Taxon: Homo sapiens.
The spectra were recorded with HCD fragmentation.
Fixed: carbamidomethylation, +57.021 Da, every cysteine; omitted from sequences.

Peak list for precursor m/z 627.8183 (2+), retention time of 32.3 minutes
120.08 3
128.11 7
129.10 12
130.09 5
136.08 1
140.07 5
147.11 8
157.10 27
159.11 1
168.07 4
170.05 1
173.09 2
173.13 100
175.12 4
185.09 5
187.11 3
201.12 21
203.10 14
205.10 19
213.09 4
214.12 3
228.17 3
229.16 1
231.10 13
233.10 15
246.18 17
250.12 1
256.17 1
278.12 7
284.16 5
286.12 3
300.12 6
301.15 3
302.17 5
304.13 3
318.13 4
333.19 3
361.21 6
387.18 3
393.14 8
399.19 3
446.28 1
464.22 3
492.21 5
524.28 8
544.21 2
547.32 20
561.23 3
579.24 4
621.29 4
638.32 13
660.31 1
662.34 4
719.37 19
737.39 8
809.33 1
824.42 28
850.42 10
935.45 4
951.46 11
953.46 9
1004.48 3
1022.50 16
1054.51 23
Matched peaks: {"147.11": "y1", "246.18": "y2", "361.21": "y3", "524.28": "y4", "638.32": "y5", "737.39": "y6", "824.42": "y7", "953.46": "y8", "1054.51": "y9", "201.12": "b2", "302.17": "b3", "129.10": "y1-H2O", "130.09": "y1-NH3", "228.17": "y2-H2O", "229.16": "y2-NH3", "621.29": "y5-NH3", "719.37": "y6-H2O", "935.45": "y8-H2O", "284.16": "b3-H2O", "173.13": "a2", "159.11": "int(SV-CO)", "187.11": "int(SV)", "203.10": "int(TE-CO)", "213.09": "int(TE-H2O)", "214.12": "int(VN)", "231.10": "int(TE)", "250.12": "int(NY-CO)", "278.12": "int(NY)", "300.12": "int(TES-H2O)", "301.15": "int(SVN)", "318.13": "int(TES)", "393.14": "int(NYD)", "464.22": "int(SVNY)", "492.21": "int(VNYD)", "136.08": "imm(Y)"}
Proposed peptides:
- SITESVNYDVK (99%)
Explained intensity: 67%; Protein: Nuclear pore complex protein Nup133 (NUP133, Q8WUM0); Protein's organism: Homo sapiens; Observed mass: 1253.622 Da; Order taken from the database: S1-I2
Another precursor seems to contribute: TMATMGDTLASR (2+), giving y1 175.12, b2 233.10, b3 304.13, y3 333.19, y4 446.28, y5 547.32, y8 850.42, y9 951.46, y10 1022.50